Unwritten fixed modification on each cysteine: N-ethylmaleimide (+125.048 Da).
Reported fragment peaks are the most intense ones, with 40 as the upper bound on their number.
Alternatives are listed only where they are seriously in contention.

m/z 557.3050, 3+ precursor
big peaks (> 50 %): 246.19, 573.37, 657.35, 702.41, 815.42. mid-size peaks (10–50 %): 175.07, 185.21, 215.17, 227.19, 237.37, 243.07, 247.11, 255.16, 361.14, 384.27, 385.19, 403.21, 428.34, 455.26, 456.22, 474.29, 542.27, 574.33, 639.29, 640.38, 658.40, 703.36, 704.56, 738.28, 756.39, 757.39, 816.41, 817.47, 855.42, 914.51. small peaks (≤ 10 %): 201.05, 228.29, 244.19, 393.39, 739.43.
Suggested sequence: (ac)-VIEASDVVLEVLDAR
Est. probability: 90%
Formula: C73H124N18O26; Intensity explained: 81%; Backbone bonds with an ion: 13 of 14; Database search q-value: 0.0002; Stretches of unproven order: V1-I2
Assignments:
mz,ion
175.07,y1 +R
246.19,y2 +A
361.14,y3 +D
474.29,y4 +L
573.37,y5 +V
702.41,y6 +E
815.42,y7 +L
914.51,y8 +V
255.16,b2 +(ac)-VI
384.27,b3 +E
455.26,b4 +A
542.27,b5 +S
657.35,b6 +D
756.39,b7 +V
855.42,b8 +V
428.34,b8^2+
639.29,b6-H2O
227.19,a2
574.33,y5 M+1
640.38,b6-H2O M+1
658.40,b6 M+1
703.36,y6 M+1
757.39,b7 M+1
816.41,y7 M+1

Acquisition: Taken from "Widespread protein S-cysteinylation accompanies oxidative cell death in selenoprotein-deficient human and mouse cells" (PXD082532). Species listed for the study: Homo sapiens and Mus musculus. In situ TCA precipitation, lysis with NEM thiol blocking, acetone re-precipitation, in-gel trypsin digestion; C18 nanoLC 130-min gradient, Orbitrap Fusion Lumos with FAIMS (-40/-55/-70 V), DDA with HCD and ion-trap MS2. Conditions of this sample: extract: in-gel tryptic digest. Peptides were produced with trypsin as the protease. The instrument was Orbitrap Fusion Lumos, and the fragmentation method was HCD. Low-resolution MS/MS; allow 0.5 m/z on fragment masses.